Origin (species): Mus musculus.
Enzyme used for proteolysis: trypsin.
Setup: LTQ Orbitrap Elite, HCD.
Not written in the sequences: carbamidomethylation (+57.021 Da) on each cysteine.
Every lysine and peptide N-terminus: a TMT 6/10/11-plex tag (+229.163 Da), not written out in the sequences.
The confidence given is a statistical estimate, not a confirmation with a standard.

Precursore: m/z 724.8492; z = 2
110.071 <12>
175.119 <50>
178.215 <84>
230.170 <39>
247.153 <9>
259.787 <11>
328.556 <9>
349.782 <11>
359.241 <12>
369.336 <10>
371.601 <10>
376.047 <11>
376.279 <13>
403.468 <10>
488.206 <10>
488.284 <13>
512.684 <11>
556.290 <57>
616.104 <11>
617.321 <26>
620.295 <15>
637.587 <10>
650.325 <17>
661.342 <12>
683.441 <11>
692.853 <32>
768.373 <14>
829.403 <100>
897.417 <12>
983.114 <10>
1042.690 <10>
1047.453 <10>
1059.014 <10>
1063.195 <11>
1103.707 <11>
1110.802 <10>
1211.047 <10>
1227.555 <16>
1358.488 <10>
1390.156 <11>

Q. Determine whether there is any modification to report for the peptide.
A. Yes, it is modified: oxidation on M1.

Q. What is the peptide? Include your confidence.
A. M[Oxidation]QDPDEEALR (0.99)

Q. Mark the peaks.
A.
175.119: y1
230.170: cleaved tag
359.241: y3
488.284: y4
556.290: b3-CH4SO
617.321: y5
620.295: b3
692.853: precursor-CH4SO++
768.373: b5-CH4SO
829.403: y7
897.417: b6-CH4SO